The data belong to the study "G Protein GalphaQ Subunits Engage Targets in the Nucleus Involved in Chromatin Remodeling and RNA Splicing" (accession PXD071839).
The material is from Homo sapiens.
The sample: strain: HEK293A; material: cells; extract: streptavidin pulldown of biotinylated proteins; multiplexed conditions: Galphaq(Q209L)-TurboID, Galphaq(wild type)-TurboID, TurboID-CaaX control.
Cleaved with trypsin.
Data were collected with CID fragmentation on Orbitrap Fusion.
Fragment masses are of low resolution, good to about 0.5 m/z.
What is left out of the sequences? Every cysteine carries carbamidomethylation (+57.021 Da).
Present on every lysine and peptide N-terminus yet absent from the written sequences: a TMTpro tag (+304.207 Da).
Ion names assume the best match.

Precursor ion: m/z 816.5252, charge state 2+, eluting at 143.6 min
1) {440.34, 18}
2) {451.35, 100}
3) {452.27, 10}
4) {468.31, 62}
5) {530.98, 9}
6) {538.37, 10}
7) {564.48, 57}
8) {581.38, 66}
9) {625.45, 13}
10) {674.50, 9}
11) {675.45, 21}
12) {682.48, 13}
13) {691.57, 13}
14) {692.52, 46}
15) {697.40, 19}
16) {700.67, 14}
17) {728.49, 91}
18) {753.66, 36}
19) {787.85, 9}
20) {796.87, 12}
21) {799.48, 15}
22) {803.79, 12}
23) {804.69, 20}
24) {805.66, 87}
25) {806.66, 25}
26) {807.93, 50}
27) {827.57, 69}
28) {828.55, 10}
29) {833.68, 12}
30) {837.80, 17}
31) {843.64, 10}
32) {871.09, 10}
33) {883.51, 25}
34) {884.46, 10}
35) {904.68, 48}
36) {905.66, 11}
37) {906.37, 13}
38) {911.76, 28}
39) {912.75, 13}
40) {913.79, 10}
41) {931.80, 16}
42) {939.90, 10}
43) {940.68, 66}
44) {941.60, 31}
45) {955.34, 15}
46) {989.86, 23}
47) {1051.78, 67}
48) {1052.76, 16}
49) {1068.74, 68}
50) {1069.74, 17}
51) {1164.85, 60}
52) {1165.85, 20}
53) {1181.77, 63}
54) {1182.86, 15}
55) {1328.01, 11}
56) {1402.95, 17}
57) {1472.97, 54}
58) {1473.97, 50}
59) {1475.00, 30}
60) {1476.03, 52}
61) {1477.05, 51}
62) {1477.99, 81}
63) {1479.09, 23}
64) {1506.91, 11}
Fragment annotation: 451.35 [y1 +K], 564.48 [y2 +L], 692.52 [y3 +Q], 805.66 [y4 +L], 904.68 [y5 +V], 1051.78 [y6 +F], 1164.85 [y7 +L], 468.31 [b1 +Y], 581.38 [b2 +L], 728.49 [b3 +F], 827.57 [b4 +V], 940.68 [b5 +L], 1068.74 [b6 +Q], 1181.77 [b7 +L], 674.50 [y3-H2O], 675.45 [y3-NH3], 440.34 [a1], 807.93 [prec-H2O^2+], 452.27 [y1 isotope], 806.66 [y4 isotope], 828.55 [b4 isotope], 905.66 [y5 isotope], 941.60 [b5 isotope], 1052.76 [y6 isotope], 1069.74 [b6 isotope], 1165.85 [y7 isotope], 1182.86 [b7 isotope]
Proposed peptide: YLFVLQLK [99%]
Formula: C68[13C]14H132N12[15N]4O17
Backbone bonds with an ion: 7 of 7
Organism: Homo sapiens
Precursor neutral mass: 1631.036 Da